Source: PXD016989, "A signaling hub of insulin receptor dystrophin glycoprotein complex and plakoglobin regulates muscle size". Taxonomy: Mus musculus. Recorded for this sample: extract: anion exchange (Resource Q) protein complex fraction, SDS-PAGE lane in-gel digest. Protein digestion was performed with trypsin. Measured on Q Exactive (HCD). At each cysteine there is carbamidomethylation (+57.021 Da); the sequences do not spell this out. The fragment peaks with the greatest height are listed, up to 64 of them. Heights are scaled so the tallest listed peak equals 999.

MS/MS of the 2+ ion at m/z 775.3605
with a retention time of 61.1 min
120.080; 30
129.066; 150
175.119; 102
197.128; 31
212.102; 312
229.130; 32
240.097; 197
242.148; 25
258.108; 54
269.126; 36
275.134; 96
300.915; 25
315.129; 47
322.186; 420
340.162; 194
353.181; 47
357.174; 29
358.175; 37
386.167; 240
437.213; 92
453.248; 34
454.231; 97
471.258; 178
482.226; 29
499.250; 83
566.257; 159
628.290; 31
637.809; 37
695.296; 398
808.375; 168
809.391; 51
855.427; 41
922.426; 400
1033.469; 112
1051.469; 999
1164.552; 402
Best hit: AGT[Formyl]QIENIEEDFR, 80% / [Formyl]-AGTQIENIEEDFR, 10%
Neutral mass: 1548.706 Da
Peak assignments (first sequence): 1051.469 [y8] | 322.186 [y2] | 1164.552 [y9] | 922.426 [y7] | 695.296 [y5] | 386.167 [b4] | 240.097 [b3-H2O] | 471.258 [a5] | 808.375 [y6] | 566.257 [y4] | 129.066 [b2] | 175.119 [y1] | 437.213 [y3] | 499.250 [b5] | 258.108 [b3] | 315.129 [int GT[Formyl]Q] | 855.427 [b8] | 637.809 [y10-H2O^2] | 628.290 [b6] | 120.080 [imm. F] | 357.174 [int IEN] | 482.226 [b5-NH3] | 242.148 [int QI]